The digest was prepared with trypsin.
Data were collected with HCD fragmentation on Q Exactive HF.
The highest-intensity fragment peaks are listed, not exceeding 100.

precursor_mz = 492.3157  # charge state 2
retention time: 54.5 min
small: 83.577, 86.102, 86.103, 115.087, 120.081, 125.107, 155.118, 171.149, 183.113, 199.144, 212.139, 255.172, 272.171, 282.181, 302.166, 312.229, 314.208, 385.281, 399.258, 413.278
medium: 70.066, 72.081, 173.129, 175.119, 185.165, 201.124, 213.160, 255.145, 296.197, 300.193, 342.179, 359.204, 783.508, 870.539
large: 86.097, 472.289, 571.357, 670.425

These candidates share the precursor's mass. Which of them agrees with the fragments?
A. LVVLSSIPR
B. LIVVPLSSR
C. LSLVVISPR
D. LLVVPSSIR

C, that is, LSLVVISPR.

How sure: very strong, 99%
Annotated peaks: 175.119: y1, 272.171: y2, 359.204: y3, 472.289: y4, 571.357: y5, 670.425: y6, 783.508: y7, 870.539: y8, 201.124: b2, 314.208: b3, 413.278: b4, 255.145: y2-NH3, 342.179: y3-NH3, 183.113: b2-H2O, 296.197: b3-H2O, 173.129: a2, 385.281: a4, 171.149: internal VV-CO, 185.165: internal LV-CO, 199.144: internal VV, 213.160: internal LV, 282.181: internal SLV-H2O, 300.193: internal SLV, 312.229: internal LVV, 399.258: internal SLVV, 70.066: immonium P, 72.081: immonium V, 86.097: immonium L/I